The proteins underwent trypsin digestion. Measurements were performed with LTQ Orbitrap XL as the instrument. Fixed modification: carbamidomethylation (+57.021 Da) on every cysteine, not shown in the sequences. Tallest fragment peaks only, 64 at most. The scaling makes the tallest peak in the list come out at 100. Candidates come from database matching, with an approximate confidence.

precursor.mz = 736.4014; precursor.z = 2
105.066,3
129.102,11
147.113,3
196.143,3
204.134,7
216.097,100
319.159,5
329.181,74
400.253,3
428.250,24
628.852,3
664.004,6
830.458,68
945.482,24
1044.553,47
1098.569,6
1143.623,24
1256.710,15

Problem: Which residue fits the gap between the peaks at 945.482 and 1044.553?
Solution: Peak-to-peak difference 99.071; matches valine (V), residue mass 99.068.

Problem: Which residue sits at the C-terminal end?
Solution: K, lysine.

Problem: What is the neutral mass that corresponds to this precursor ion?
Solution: Using (m/z − 1.00728) × 2, the mass is 1470.788 Da.

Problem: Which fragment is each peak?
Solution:
mz,ion
147.11,y1 +K
830.46,y7
945.48,y8 +D
1044.55,y9 +V
1143.62,y10 +V
1256.71,y11 +L
628.85,y11++
216.10,b2 +SQ
329.18,b3 +L
428.25,b4 +V
129.10,y1-H2O
400.25,a4

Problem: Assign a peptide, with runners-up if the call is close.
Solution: SQLVVDPSEEKLK
How sure: 99%

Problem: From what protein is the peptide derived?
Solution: DUF1820 family protein (PP_4786, Q88DN8), residues 47 to 59.

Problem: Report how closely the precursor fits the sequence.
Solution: Expected m/z 736.4038; deviation -3.2 ppm.